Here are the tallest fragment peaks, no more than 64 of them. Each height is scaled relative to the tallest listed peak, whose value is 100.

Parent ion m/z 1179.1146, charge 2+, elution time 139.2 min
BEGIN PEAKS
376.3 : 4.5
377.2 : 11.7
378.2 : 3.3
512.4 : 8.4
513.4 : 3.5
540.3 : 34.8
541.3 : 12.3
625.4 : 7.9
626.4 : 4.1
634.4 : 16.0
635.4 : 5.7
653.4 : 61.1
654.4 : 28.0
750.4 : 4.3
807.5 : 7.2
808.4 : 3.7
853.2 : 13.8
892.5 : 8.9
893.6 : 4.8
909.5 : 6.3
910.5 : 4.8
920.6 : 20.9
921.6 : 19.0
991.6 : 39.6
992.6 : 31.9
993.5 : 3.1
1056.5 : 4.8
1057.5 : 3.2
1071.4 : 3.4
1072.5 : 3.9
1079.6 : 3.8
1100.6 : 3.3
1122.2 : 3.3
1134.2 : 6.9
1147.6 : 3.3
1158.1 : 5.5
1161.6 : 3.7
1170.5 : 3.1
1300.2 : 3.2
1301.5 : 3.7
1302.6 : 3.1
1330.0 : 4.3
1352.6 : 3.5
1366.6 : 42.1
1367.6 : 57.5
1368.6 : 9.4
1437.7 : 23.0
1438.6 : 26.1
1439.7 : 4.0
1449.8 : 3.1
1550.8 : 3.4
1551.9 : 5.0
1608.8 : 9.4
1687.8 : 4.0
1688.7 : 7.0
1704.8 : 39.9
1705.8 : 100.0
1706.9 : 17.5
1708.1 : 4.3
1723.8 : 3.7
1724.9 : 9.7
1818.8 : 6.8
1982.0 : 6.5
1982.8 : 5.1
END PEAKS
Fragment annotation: [(376.3, "y1+ +K[TMT6plex]"), (634.4, "y3+ +EE"), (1056.5, "y6+ +FC[Carbamidomethyl]D"), (1170.5, "y7+ +N"), (1366.6, "y9+ +PV"), (1437.7, "y10+ +A"), (1550.8, "y11+ +L"), (1704.8, "y13+ +PG"), (853.2, "y13++"), (377.2, "b1+ +[TMT6plex]-F"), (540.3, "b2+ +Y"), (653.4, "b3+ +L"), (750.4, "b4+ +P"), (807.5, "b5+ +G"), (920.6, "b6+ +L"), (991.6, "b7+ +A"), (1608.8, "b12+"), (1723.8, "b13+ +D"), (1982.0, "b15+ +EE"), (1687.8, "y13-NH3+"), (1705.8, "b13-H2O+"), (512.4, "a2+"), (625.4, "a3+"), (892.5, "a6+"), (378.2, "b1+ isotope"), (541.3, "b2+ isotope"), (654.4, "b3+ isotope"), (808.4, "b5+ isotope"), (992.6, "b7+ isotope"), (1057.5, "y6+ isotope"), (1982.8, "b15+ isotope")]
Suggested sequence: [TMT6plex]-FYLPGLAPVNFC[Carbamidomethyl]DEEK[TMT6plex] [0.99]
Molecular formula: C104[13C]8H167N21[15N]2O30S | Explained intensity: 69% | Bonds covered: 12 of 15 | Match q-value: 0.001 | From protein: Transmembrane 9 superfamily member 2 (TM9SF2, Q99805) | Position in protein: 36-51 | Neutral mass: 2356.215 Da | Specificity: one end was not made by the enzyme

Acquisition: The sample analysed here came from Homo sapiens. The sample: fraction: 5. Protease used: trypsin. Spectra were acquired by CID fragmentation; the instrument was Orbitrap Fusion Lumos. Fragments were measured at unit resolution, so match them within 0.5 m/z.